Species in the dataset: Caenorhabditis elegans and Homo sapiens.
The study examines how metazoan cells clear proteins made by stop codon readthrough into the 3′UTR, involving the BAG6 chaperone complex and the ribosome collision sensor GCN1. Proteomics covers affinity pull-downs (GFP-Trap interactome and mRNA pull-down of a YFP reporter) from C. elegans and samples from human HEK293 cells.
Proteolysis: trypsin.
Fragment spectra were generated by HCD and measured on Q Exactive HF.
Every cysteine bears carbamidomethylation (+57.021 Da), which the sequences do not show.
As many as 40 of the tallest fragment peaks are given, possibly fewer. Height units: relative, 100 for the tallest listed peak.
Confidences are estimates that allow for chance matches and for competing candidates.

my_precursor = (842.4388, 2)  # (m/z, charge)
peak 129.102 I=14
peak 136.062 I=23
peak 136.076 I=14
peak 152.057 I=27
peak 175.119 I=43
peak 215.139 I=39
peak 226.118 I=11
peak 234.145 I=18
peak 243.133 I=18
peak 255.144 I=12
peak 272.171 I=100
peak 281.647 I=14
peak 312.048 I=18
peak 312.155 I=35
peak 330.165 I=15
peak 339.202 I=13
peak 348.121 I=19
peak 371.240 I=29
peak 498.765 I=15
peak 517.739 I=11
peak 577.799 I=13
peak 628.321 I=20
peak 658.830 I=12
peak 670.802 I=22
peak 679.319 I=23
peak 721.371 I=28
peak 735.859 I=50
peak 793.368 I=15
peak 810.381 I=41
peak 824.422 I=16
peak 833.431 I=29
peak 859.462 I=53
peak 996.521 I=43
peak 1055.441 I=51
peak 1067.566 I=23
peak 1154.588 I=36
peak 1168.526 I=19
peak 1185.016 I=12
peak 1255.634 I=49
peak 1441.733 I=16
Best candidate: EISVTSAHSNSSLPVR 95%
Mass error: +2.5 ppm
Intensity explained: 48%
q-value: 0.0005
Source protein: Uncharacterized protein ZK512.8 (ZK512.8, P34646)
Taxon: Caenorhabditis elegans
Neutral mass: 1682.863 Da
Stretches of unproven order: E1-I2, S9-L13, P14-V15
Fragment ions:
175.119,y1+
215.139,a2+
243.133,b2+
312.155,b3-H2O+
330.165,b3+
371.240,y3+
498.765,y9++
577.799,y11++
628.321,y12++
721.371,y14++
833.431,precursor-H2O++
859.462,y8+
996.521,y9+
1067.566,y10+
1154.588,y11+
1255.634,y12+
1441.733,y14+